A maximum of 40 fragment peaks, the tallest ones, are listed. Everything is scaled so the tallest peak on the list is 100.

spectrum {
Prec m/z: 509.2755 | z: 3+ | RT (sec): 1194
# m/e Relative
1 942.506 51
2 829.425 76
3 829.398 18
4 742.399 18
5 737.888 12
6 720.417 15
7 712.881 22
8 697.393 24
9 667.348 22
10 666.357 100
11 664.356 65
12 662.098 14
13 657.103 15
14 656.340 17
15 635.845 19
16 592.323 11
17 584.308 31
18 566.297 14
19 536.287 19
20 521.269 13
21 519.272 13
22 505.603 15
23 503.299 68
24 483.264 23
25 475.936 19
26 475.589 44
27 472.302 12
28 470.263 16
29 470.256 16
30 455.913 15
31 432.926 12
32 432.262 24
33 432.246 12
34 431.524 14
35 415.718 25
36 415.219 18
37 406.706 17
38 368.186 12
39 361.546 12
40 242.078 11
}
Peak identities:
m/z 432.262: y3
m/z 503.299: y4
m/z 666.357: y5
m/z 829.425: y6
m/z 415.219: y6++
m/z 942.506: y7
m/z 592.323: y9++
m/z 635.845: y10++
m/z 664.356: y11++
m/z 712.881: y12++
m/z 475.589: y12+++
m/z 584.308: b6
m/z 697.393: b7
m/z 406.706: y6-NH3++
m/z 566.297: b6-H2O
Putative IDs:
  TPGSIQLYYAKRE [99%]
Modifications: none | Formula: C69H108N18O21 | Precursor mass error: +7.2 ppm | Share of listed intensity explained: 60% | Cleavages seen: 9 of 12 | Precursor neutral mass: 1524.805 Da | Stretches of unproven order: I5-Q6, K11-E13

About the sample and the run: This sample is of Mus musculus origin. Sample conditions: material: liver; extract: endogenous peptide extract. The workflow contained no protease digestion step. The experiment used timsTOF HT as its mass spectrometer.